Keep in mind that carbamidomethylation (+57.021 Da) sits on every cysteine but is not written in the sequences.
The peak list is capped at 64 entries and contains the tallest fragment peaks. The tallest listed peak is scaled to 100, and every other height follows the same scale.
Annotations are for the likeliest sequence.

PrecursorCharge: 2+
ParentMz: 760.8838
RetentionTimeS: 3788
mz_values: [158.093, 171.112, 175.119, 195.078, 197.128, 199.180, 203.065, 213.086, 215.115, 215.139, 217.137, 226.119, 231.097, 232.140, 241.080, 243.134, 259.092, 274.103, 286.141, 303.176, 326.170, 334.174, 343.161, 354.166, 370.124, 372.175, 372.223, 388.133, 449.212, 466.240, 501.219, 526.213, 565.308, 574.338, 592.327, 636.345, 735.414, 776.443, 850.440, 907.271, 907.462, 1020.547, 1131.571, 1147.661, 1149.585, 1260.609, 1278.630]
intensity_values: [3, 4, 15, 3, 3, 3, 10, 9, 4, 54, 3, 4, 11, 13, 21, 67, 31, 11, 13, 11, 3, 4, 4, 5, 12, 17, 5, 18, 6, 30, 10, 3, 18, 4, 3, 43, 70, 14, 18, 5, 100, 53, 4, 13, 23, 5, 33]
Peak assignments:
907.462: y9
735.414: y7
243.134: b2
215.139: a2
1020.547: y10
636.345: y6
1278.630: y12
259.092: int. EE
466.240: y4
1149.585: y11
241.080: int. EE-H2O
388.133: int. EEE
850.440: y8
565.308: y5
372.175: b3
175.119: y1
286.141: int. LGD
232.140: y2
370.124: int. EEE-H2O
303.176: y3
231.097: int. EE-CO
501.219: b4
449.212: y4-NH3
354.166: b3-H2O
1260.609: y12-H2O
215.115: y2-NH3
334.174: int. AVY
1131.571: y11-H2O
343.161: int. GDVA
171.112: int. LG
158.093: y1-NH3
Match: IEEELGDVAVYAGR [secure, 99%]
Chemical formula: C66H105N17O24
Monoisotopic mass: 1519.7518 Da
Precursor error: +0.8 ppm
Bonds covered: 12 of 13
Protein: Enolase (eno, N0BB93)
Protein positions: 407-420
Measured neutral mass: 1519.753 Da
Residues the ladder does not order: I1-E2

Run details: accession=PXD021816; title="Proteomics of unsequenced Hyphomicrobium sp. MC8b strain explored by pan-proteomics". The sample was sourced from Hyphomicrobium sp. MC8b. The sample: strain: MC8b; material: cells; medium: mineral minimal medium; time: exponential phase; genome: PRJEB40967. The proteins had been digested by trypsin. The data come from Q Exactive HF.